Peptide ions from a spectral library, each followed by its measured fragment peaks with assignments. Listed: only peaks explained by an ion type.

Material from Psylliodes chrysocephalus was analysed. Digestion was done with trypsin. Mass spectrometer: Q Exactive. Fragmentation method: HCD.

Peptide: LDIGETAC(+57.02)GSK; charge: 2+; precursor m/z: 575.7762
86.097; 100 <Imm-L/I> / 809.346; 72 <y8> / 229.118; 44 <b2> / 201.123; 29 <a2> / 922.432; 25 <y9> / 623.282; 22 <y6> / 752.323; 14 <y7> / 1037.456; 14 <y10> /
451.196; 14 <y4> / 522.233; 11 <y5> / 291.166; 8 <y3> / 147.113; 7 <y1> / 171.113; 7 <int IG> / 129.102; 6 <y1-H2O> / 461.719; 6 <y9 2+> / 791.334; 5 <y8-H2O> /
300.154; 4 <int IGE> / 84.081; 3 <Imm-K-NH3> / 415.180; 3 <int DIGE> / 286.140; 3 <int DIG> / 187.072; 3 <int GE> / 130.086; 2 <y1-NH3> / 234.144; 2 <y2> / 342.202; 2 <b3> /
452.712; 2 <y9-H2O 2+> / 314.208; 2 <a3>
Probability: 0.99

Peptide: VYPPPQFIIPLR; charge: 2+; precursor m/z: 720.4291
589.358; 100 <y10 2+> / 540.832; 80 <y9 2+> / 263.139; 22 <b2> / 983.604; 21 <y8> / 492.306; 19 <y8 2+> / 1080.657; 14 <y9> / 235.144; 14 <a2> / 1177.712; 13 <y10> /
136.076; 8 <Imm-Y> / 758.492; 7 <y6> / 195.113; 7 <int PP> / 175.119; 6 <y1> / 226.119; 5 <int PQ> / 696.407; 4 <int PPQFII> / 611.426; 4 <y5> / 167.118; 3 <int PP-CO> /
498.340; 2 <y4>
Probability: 0.90

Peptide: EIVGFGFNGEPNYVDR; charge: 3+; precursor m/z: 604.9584
763.374; 100 <y6> / 382.190; 39 <y6 2+> / 215.139; 34 <a2> / 175.119; 24 <y1> / 342.202; 19 <b3> / 666.320; 17 <y5> / 243.134; 16 <b2> / 552.279; 15 <y4> /
177.102; 11 <int GF-CO> / 212.103; 11 <int PN> / 389.215; 10 <y3> / 381.216; 9 <b4-H2O> / 136.076; 9 <Imm-Y> / 324.192; 9 <b3-H2O> / 949.434; 9 <y8> / 262.118; 8 <int FN> /
373.677; 8 <y6-NH3 2+> / 205.098; 8 <int GF> / 290.146; 8 <y2> / 361.184; 6 <int VGFG> / 301.114; 6 <int NGE> / 187.072; 6 <int GE> / 746.353; 6 <y6-NH3> / 172.071; 5 <int NG> /
375.167; 5 <int PNY> / 1063.477; 5 <y9>
Probability: 0.99

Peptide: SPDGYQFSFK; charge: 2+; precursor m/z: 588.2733
157.097; 100 <a2> / 544.756; 96 <y9 2+> / 991.452; 74 <y8> / 185.092; 67 <b2> / 129.102; 56 <y1-H2O> / 213.088; 52 <int PD> / 876.426; 45 <y7> / 147.113; 42 <y1> /
528.283; 32 <y4> / 381.213; 30 <y3> / 120.081; 29 <Imm-F> / 300.119; 28 <b3> / 294.181; 25 <y2> / 136.076; 25 <Imm-Y> / 130.086; 21 <y1-NH3> / 656.339; 21 <y5> /
535.750; 17 <y9-H2O 2+> / 282.108; 15 <b3-H2O>
Probability: 0.99